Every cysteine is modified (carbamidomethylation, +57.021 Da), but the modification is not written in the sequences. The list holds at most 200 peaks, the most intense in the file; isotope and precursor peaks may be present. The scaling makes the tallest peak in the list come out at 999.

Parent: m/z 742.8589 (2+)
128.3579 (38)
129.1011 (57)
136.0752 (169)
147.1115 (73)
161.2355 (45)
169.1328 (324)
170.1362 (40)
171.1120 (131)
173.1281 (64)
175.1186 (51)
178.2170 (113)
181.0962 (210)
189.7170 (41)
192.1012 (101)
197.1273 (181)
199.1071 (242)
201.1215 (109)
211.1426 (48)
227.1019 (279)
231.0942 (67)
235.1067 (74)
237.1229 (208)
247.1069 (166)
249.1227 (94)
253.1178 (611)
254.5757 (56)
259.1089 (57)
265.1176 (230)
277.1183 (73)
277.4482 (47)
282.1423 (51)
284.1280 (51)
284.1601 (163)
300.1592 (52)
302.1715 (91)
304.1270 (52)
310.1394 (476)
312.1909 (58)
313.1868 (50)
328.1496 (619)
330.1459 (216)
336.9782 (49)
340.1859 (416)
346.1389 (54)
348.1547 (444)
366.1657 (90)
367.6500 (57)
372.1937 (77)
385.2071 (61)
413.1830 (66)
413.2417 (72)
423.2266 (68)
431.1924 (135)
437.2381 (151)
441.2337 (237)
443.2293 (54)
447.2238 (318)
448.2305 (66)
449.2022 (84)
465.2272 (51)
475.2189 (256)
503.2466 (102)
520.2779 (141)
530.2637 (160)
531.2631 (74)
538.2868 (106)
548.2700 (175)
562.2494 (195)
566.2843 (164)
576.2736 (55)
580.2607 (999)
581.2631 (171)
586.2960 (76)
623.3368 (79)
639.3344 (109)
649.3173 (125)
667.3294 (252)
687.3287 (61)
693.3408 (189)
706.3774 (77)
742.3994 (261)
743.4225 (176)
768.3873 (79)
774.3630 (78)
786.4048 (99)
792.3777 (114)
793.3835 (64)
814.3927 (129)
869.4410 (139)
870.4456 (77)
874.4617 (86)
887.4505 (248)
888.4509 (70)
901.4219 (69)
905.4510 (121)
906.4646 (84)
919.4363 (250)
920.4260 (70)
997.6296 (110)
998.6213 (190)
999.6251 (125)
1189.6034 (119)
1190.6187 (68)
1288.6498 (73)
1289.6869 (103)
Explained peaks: y2 +FS at 253.1178, y5 +PTE at 580.2607, y6 +L at 693.3408, y8 +PE at 919.4363, b2 +YT at 265.1176, b3 +T at 366.1657, b4 +V at 465.2272, b5 +T at 566.2843, b7 +PE at 792.3777, b8 +L at 905.4510, y2-H2O at 235.1067, y5-H2O at 562.2494, y8-H2O at 901.4219, b2-H2O at 247.1069, b3-H2O at 348.1547, b4-H2O at 447.2238, b5-H2O at 548.2700, b7-H2O at 774.3630, b8-H2O at 887.4505, a2 at 237.1229, a4 at 437.2381, a5 at 538.2868, int(TTV-H2O) at 284.1601, int(TTV) at 302.1715, int(TPE-H2O) at 310.1394, int(LPT) at 312.1909, int(TPE) at 328.1496, int(PEL) at 340.1859, int(TPEL) at 441.2337, int(PTEF) at 475.2189, int(PELPTE) at 667.3294, immonium Y at 136.0752, b4-H2O M+1 at 448.2305, y5 M+1 at 581.2631, b7 M+1 at 793.3835, b8-H2O M+1 at 888.4509
Candidate sequences:
1) YTTVTPELPTEFS, 99%
Modifications: none | Calculated mass: 1483.7082 Da | Matched intensity: 54% | Cleavages seen: 7 of 12 | Protein match: Transmembrane protein 135 (TMEM135, Q86UB9) | Residues: 446-458

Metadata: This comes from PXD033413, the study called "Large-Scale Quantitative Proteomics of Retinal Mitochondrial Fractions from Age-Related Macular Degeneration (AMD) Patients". Derived from Homo sapiens. Protease for the digest: trypsin. The measurements were made on Orbitrap Fusion Lumos.